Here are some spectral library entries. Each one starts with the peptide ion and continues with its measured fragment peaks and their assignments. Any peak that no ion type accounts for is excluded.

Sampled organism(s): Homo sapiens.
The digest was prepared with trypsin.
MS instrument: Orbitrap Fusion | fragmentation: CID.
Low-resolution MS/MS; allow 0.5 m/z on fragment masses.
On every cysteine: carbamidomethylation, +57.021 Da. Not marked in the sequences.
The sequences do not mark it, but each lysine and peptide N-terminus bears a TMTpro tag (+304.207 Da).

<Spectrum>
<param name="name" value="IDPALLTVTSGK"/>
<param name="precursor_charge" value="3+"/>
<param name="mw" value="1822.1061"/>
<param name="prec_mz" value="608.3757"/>
<ms2>
  <pt mz="451.32" intensity="20" assignment="y1"/>
  <pt mz="452.22" intensity="3" assignment="y1 isotope"/>
  <pt mz="464.39" intensity="6" assignment="b6^2"/>
  <pt mz="508.29" intensity="50" assignment="y2"/>
  <pt mz="509.20" intensity="9" assignment="y2 isotope"/>
  <pt mz="514.94" intensity="7" assignment="b7^2"/>
  <pt mz="555.48" intensity="83" assignment="b8-H2O^2"/>
  <pt mz="564.43" intensity="16" assignment="b8^2"/>
  <pt mz="595.42" intensity="19" assignment="y3"/>
  <pt mz="614.99" intensity="13" assignment="b9^2"/>
  <pt mz="649.57" intensity="100" assignment="b10-H2O^2"/>
  <pt mz="658.39" intensity="10" assignment="b10^2"/>
  <pt mz="687.00" intensity="4" assignment="b11^2"/>
  <pt mz="696.41" intensity="26" assignment="y4"/>
  <pt mz="697.40" intensity="6" assignment="y4 isotope"/>
  <pt mz="814.49" intensity="2" assignment="b5"/>
  <pt mz="927.54" intensity="3" assignment="b6"/>
  <pt mz="928.53" intensity="1" assignment="b6 isotope"/>
</ms2>
</Spectrum>
Reliability: 99%